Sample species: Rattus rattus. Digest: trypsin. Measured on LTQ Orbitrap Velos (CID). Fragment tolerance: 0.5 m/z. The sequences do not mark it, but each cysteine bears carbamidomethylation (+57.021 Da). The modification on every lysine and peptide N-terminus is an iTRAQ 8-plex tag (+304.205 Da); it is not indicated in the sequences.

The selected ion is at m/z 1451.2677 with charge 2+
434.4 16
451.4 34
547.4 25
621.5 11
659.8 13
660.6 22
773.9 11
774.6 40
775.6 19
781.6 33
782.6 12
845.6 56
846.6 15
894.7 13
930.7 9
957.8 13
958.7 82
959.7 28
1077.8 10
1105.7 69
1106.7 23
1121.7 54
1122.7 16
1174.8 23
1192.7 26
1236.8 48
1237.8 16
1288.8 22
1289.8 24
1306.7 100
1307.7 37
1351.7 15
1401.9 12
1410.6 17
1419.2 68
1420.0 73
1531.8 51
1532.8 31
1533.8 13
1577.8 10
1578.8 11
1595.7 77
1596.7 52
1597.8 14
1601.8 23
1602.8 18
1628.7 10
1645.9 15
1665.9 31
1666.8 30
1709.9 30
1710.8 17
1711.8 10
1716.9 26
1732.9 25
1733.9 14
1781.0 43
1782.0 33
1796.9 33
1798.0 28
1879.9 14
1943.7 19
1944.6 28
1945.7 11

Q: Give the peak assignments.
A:
- y1 +K, 451.4
- y3 +AV, 621.5
- y4 +C, 781.6
- y5 +I, 894.7
- y7 +NL, 1121.7
- y8 +D, 1236.8
- y9 +D, 1351.7
- y11 +PM[Oxidation], 1595.7
- y12 +N, 1709.9
- y13 +S, 1796.9
- b2 +EL, 547.4
- b3 +L, 660.6
- b4 +N, 774.6
- b5 +A, 845.6
- b6 +L, 958.7
- b7 +F, 1105.7
- b8 +S, 1192.7
- b9 +N, 1306.7
- b12 +PM[Oxidation]D, 1665.9
- b13 +D, 1781.0
- y11-H2O, 1577.8
- y11-NH3, 1578.8
- b8-H2O, 1174.8
- b9-H2O, 1288.8
- b9-NH3, 1289.8
- a6, 930.7
- a7, 1077.8
- b1 or y1-NH3, 434.4
- b4 isotope, 775.6
- y4 isotope, 782.6
- b5 isotope, 846.6
- b6 isotope, 959.7
- b7 isotope, 1106.7
- y7 isotope, 1122.7
- y8 isotope, 1237.8
- b9 isotope, 1307.7
- y11 isotope, 1596.7
- b12 isotope, 1666.8
- y12 isotope, 1710.8
- b13 isotope, 1782.0
- y13 isotope, 1798.0

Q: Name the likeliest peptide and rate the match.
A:
1) ELLNALFSNPM[Oxidation]DDNLICAVK | 99%

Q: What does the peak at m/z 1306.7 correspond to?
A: The ion b9 accounts for m/z 1306.7: the first 9 residues (ELLNALFSN), charge 1+.

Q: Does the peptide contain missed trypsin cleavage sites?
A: The peptide contains none.

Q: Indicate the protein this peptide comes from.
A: Polyadenylate-binding protein-interacting protein 1 (Paip1, A0A0G2JVP5, Rattus norvegicus), residues 349 to 368.

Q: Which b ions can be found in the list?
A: b2, b3, b4, b5, b6, b7, b8, b9, b12 and b13.